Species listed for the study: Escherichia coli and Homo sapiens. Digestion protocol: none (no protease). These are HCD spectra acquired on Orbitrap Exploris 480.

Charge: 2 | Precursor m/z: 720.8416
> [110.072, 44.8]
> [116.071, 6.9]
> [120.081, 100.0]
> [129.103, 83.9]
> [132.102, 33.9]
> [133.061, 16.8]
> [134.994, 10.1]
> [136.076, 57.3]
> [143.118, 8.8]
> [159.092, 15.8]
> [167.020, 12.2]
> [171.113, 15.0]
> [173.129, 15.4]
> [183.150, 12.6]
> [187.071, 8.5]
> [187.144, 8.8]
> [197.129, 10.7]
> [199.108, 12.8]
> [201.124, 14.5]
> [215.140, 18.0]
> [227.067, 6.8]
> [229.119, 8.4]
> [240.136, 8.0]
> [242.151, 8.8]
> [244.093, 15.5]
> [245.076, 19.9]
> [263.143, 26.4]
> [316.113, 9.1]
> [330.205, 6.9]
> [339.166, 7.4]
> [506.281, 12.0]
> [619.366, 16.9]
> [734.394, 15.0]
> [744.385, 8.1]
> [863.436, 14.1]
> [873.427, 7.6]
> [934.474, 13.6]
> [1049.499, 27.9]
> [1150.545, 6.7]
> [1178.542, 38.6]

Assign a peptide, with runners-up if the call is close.
KMFVLDEADEML
Est. probability: 0.99

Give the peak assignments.
* 120.08 = imm(F)
* 132.10 = y1+
* 263.14 = y2+
* 316.11 = int DEA
* 506.28 = b4+
* 619.37 = b5+
* 734.39 = b6+
* 863.44 = b7+
* 934.47 = b8+
* 1049.50 = b9+
* 1150.55 = a10+
* 1178.54 = b10+

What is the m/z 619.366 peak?
The signal at m/z 619.366 is annotated b5+: the first 5 residues (KMFVL), charge 1+.

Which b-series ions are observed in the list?
b4, b5, b6, b7, b8, b9 and b10.